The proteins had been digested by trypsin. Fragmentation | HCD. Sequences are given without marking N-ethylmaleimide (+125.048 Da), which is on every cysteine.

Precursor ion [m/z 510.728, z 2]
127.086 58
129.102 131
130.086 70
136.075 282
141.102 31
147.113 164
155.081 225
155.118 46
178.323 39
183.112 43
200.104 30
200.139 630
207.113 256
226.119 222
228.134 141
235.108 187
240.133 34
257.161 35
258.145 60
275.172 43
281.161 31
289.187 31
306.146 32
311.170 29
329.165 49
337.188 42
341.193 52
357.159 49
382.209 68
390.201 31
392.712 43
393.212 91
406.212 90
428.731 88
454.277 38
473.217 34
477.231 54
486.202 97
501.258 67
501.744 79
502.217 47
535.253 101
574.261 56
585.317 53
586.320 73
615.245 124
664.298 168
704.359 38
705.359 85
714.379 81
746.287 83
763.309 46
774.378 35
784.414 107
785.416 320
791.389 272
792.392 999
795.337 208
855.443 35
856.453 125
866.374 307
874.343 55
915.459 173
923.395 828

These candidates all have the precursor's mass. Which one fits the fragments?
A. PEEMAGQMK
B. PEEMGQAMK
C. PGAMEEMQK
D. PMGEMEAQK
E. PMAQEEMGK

It's C: PGAMEEMQK. Matched b and y fragment ions: 5 for A, 3 for B, 15 for C, 5 for D and 3 for E.

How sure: 0.99
Peak identities: y8 (923.40); y7 (866.37); b2 (155.08); b3 (226.12); y6 (795.34); y5 (664.30); y1 (147.11); y1-H2O (129.10); b6 (615.25); y4 (535.25); b5 (486.20); y3 (406.21); b7 (746.29); y1-NH3 (130.09); y2-NH3 (258.15); a2 (127.09); b8 (874.34); b4 (357.16); a4 (329.17); precursor-NH3++ (502.22); y2 (275.17); y2-H2O (257.16)